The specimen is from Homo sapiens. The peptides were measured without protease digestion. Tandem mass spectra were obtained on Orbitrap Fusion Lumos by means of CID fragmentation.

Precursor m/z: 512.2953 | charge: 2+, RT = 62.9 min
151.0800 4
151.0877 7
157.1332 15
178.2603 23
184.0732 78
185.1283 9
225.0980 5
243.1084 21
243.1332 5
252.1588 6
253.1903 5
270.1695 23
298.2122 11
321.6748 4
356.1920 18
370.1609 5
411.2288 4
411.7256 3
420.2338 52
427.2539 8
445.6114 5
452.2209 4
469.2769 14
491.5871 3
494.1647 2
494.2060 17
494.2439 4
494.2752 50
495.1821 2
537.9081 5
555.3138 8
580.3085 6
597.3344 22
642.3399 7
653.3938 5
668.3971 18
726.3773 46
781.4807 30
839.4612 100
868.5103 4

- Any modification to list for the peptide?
  Modifications to report: none.

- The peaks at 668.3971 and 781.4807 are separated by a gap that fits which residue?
  Difference 113.0836, in line with leucine or isoleucine (L/I) (residue mass 113.0841).

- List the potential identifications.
  AILEQILSH (very strong, 99%)

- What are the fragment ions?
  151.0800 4 unassigned
151.0877 7 unassigned
157.1332 15 a(2)
178.2603 23 unassigned
184.0732 78 unassigned
185.1283 9 b(2)
225.0980 5 y(2)-H2O
243.1084 21 y(2)
243.1332 5 int(LE)
252.1588 6 unassigned
253.1903 5 unassigned
270.1695 23 unassigned
298.2122 11 b(3)
321.6748 4 unassigned
356.1920 18 y(3)
370.1609 5 unassigned
411.2288 4 y(7)-H2O 2+
411.7256 3 y(7)-NH3 2+
420.2338 52 y(7) 2+
427.2539 8 b(4)
445.6114 5 unassigned
452.2209 4 unassigned
469.2769 14 y(4)
491.5871 3 unassigned
494.1647 2 unassigned
494.2060 17 unassigned
494.2439 4 unassigned
494.2752 50 unassigned
495.1821 2 unassigned
537.9081 5 unassigned
555.3138 8 b(5)
580.3085 6 y(5)-NH3
597.3344 22 y(5)
642.3399 7 unassigned
653.3938 5 unassigned
668.3971 18 b(6)
726.3773 46 y(6)
781.4807 30 b(7)
839.4612 100 y(7)
868.5103 4 b(8)

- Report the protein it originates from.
  RUN domain-containing protein 3A (RUNDC3A, Q59EK9), residues 63 to 71; number of other genes with the same peptide: 1.

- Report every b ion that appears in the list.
  b2, b3, b4, b5, b6, b7 and b8.